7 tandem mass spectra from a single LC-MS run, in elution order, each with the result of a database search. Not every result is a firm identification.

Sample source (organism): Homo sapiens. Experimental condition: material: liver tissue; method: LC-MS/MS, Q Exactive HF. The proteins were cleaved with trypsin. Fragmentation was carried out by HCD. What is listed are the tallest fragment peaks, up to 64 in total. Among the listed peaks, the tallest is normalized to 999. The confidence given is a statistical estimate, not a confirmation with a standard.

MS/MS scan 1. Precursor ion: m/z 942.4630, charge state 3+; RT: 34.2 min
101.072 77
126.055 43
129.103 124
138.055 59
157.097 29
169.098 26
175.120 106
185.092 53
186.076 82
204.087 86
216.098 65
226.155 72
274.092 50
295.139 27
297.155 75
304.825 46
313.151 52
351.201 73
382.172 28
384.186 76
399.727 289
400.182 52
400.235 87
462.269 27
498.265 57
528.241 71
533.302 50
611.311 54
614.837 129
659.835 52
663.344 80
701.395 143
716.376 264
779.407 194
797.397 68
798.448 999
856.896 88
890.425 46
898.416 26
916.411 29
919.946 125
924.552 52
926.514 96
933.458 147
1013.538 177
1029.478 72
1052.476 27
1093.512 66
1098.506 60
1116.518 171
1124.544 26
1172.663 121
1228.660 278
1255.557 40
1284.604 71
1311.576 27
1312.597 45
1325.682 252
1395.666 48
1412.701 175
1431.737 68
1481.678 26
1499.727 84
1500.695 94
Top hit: TKDQPDGSSLSPAQSPSQSQPPAASSLR as its M+1 isotope (0.90)
Modified residues: none; Calculated monoisotopic mass: 2823.3635 Da; Matched intensity: 57%; Neutral mass: 2824.367 Da (M+1 peak)
Assigned peaks: {"175.12": "y1", "462.27": "y4", "533.30": "y5", "701.40": "y7", "351.20": "y7^2+", "798.45": "y8", "399.73": "y8^2+", "926.51": "y9", "1013.54": "y10", "1325.68": "y13", "663.34": "y13^2+", "1412.70": "y14", "916.41": "b9", "1029.48": "b10", "1116.52": "b11", "1284.60": "b13", "498.27": "y10-18^2+", "797.40": "y16-18^2+", "1098.51": "b11-18", "1481.68": "b15-18", "157.10": "internal-SP-28", "169.10": "internal-PA", "185.09": "internal-SP", "216.10": "internal-QS", "295.14": "internal-QSP-18", "297.16": "internal-PAQ", "313.15": "internal-QSP", "384.19": "internal-SPAQ", "400.18": "internal-QSPS", "528.24": "internal-PSQSQ", "101.07": "imm Q"}

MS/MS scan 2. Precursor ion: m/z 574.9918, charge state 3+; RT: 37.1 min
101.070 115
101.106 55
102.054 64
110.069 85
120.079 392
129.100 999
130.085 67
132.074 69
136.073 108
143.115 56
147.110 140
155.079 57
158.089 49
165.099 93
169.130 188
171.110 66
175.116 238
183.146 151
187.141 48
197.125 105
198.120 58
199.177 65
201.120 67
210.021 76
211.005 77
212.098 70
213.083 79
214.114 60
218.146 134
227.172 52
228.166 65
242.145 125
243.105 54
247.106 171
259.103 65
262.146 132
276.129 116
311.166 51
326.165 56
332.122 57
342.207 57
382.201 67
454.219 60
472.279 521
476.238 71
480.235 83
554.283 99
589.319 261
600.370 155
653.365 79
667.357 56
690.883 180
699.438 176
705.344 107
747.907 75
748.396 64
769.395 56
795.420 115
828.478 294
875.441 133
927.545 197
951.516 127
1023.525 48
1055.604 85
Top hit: KVNPDLQVEVKPSIR as its M+1 isotope (0.90)
Modified residues: none; Calculated monoisotopic mass: 1720.9836 Da; Matched intensity: 35%; Neutral mass: 1721.954 Da (M+1 peak)
Assigned peaks: {"175.12": "y1", "472.28": "y4", "600.37": "y5", "699.44": "y6", "828.48": "y7", "927.55": "y8", "1055.60": "y9", "690.88": "y12^2+", "747.91": "y13^2+", "228.17": "b2", "342.21": "b3", "554.28": "b5", "795.42": "b7", "1023.53": "b9", "158.09": "y1-17", "101.11": "a1", "311.17": "internal-VNP", "326.17": "internal-PDL", "454.22": "internal-PDLQ", "101.07": "imm Q", "102.05": "imm E"}

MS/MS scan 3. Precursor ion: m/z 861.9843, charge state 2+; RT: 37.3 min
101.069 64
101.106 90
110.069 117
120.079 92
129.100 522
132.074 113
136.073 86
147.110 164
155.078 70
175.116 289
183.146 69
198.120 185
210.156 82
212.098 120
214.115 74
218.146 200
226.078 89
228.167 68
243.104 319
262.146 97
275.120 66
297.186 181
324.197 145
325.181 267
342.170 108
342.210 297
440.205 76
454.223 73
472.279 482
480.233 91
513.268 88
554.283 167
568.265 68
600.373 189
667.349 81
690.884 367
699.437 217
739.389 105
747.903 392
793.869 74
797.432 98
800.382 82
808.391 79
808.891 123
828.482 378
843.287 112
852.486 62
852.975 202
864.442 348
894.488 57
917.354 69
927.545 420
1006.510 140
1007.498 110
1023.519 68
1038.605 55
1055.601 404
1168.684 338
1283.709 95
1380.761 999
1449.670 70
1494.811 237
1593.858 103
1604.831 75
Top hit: KVNPDLQVEVKPSIR as its M+1 isotope (0.90)
Modified residues: none; Calculated monoisotopic mass: 1720.9836 Da; Matched intensity: 64%; Neutral mass: 1721.954 Da (M+1 peak)
Assigned peaks: {"175.12": "y1", "472.28": "y4", "600.37": "y5", "699.44": "y6", "828.48": "y7", "927.55": "y8", "1055.60": "y9", "1168.68": "y10", "1283.71": "y11", "1380.76": "y12", "690.88": "y12^2+", "1494.81": "y13", "747.90": "y13^2+", "1593.86": "y14", "797.43": "y14^2+", "228.17": "b2", "342.21": "b3", "554.28": "b5", "894.49": "b8", "739.39": "y13-17^2+", "210.16": "b2-18", "324.20": "b3-18", "325.18": "b3-17", "1006.51": "b9-17", "101.11": "a1", "852.49": "prec-18^2+", "852.98": "prec-17^2+", "212.10": "internal-NP", "214.12": "internal-VN", "440.21": "internal-NPDL", "454.22": "internal-PDLQ", "101.07": "imm Q"}

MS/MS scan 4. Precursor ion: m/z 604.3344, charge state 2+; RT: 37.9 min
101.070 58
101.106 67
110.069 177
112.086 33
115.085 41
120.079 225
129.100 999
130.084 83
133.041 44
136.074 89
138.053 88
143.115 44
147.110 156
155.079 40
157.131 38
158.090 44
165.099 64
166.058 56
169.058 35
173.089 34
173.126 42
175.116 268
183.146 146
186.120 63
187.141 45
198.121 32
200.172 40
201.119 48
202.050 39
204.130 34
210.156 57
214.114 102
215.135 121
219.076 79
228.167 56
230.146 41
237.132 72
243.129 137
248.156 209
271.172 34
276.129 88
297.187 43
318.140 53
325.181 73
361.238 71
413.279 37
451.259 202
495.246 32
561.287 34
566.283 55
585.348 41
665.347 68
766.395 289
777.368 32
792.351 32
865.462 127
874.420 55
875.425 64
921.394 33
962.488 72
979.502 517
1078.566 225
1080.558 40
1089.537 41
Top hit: KVNVTVDYIR as its M+1 isotope (0.90)
Modified residues: none; Calculated monoisotopic mass: 1205.6768 Da; Matched intensity: 35%; Neutral mass: 1206.654 Da (M+1 peak)
Assigned peaks: {"175.12": "y1", "451.26": "y3", "566.28": "y4", "665.35": "y5", "766.40": "y6", "865.46": "y7", "979.50": "y8", "1078.57": "y9", "228.17": "b2", "158.09": "y1-17", "271.17": "y2-17", "210.16": "b2-18", "325.18": "b3-17", "101.11": "a1", "200.17": "a2", "112.09": "imm R-17", "136.07": "imm Y"}

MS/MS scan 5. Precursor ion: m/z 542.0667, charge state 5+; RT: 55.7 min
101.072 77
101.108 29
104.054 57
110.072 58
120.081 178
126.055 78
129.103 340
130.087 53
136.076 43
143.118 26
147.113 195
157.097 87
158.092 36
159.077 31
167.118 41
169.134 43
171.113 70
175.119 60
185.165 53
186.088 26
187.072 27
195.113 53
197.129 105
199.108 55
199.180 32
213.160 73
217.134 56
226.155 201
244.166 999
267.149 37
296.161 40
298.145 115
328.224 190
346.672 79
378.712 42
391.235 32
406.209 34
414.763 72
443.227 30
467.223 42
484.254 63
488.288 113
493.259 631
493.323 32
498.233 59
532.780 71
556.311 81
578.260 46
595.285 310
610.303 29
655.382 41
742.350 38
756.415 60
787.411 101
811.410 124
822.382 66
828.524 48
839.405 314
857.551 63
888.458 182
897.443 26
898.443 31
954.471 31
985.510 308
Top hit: KENALVQMADGNQAQLAMSHLN(deam)GHK (0.70); else KENALVQMADGN(deam)QAQLAMSHLNGHK (0.05); else KENALVQMADGNQ(deam)AQLAMSHLNGHK (0.05)
Neutral mass: 2705.297 Da
Assigned peaks for the leading candidate: {"147.11": "y1", "498.23": "y9^2+", "443.23": "b4", "556.31": "b5", "655.38": "b6", "985.51": "b9", "493.26": "b9^2+", "129.10": "y1-18", "130.09": "y1-17", "267.15": "y2-17", "610.30": "y11-17^2+", "897.44": "b8-17", "484.25": "b9-18^2+", "101.11": "a1", "101.07": "imm Q", "104.05": "imm M", "110.07": "imm H"}

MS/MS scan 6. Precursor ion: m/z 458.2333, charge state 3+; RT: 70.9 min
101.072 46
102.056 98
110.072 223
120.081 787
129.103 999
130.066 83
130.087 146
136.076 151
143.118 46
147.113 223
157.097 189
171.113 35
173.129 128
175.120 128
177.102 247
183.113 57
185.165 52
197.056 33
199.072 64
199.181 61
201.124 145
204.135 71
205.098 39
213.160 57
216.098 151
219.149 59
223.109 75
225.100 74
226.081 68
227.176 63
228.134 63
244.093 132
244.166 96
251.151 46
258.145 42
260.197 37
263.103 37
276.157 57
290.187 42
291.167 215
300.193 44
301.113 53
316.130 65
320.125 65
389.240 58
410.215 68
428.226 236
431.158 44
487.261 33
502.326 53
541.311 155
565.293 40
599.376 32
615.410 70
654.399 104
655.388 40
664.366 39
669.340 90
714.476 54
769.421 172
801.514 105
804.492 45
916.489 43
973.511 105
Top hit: (carb)-INEGFDLLHSGK (0.99)
Modified residues: carbamylation on the N-terminus; Calculated monoisotopic mass: 1371.6783 Da; Matched intensity: 68%; Neutral mass: 1371.678 Da
Assigned peaks: {"147.11": "y1", "204.14": "y2", "291.17": "y3", "428.23": "y4", "541.31": "y5", "654.40": "y6", "769.42": "y7", "916.49": "y8", "973.51": "y9", "487.26": "y9^2+", "157.10": "b1", "130.09": "y1-17", "410.22": "y4-18", "129.10": "a1", "177.10": "internal-GF-28", "199.18": "internal-LL-28", "205.10": "internal-GF", "216.10": "internal-NE-28", "225.10": "internal-HS", "226.08": "internal-NE-18", "227.18": "internal-LL", "244.09": "internal-NE", "251.15": "internal-LH", "263.10": "internal-FD", "301.11": "internal-NEG", "320.13": "internal-GFD", "102.06": "imm E", "110.07": "imm H", "120.08": "imm F"}

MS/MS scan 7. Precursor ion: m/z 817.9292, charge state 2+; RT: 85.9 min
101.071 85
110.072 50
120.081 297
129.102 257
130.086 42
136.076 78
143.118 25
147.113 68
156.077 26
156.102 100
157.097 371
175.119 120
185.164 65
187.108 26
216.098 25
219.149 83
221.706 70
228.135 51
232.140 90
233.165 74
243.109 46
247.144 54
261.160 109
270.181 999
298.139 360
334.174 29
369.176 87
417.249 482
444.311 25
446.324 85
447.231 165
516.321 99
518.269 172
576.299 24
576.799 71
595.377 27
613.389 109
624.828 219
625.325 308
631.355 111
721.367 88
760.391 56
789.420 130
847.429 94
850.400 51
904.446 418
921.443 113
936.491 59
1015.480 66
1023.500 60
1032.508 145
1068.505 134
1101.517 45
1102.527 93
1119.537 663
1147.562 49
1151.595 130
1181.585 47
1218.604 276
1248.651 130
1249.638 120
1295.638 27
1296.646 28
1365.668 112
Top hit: (carb)-ILFVSQGSEIASQGR (0.99)
Modified residues: carbamylation on the N-terminus; Calculated monoisotopic mass: 1633.8424 Da; Matched intensity: 63%; Neutral mass: 1633.844 Da
Assigned peaks: {"175.12": "y1", "232.14": "y2", "447.23": "y4", "518.27": "y5", "631.36": "y6", "760.39": "y7", "847.43": "y8", "904.45": "y9", "1032.51": "y10", "1119.54": "y11", "1218.60": "y12", "1365.67": "y13", "157.10": "b1", "270.18": "b2", "417.25": "b3", "516.32": "b4", "1015.48": "y10-17", "1101.52": "y11-18", "129.10": "a1", "187.11": "internal-VS", "216.10": "internal-SQ", "219.15": "internal-FV-28", "233.17": "internal-LF-28", "247.14": "internal-FV", "261.16": "internal-LF", "334.17": "internal-FVS", "101.07": "imm Q", "120.08": "imm F"}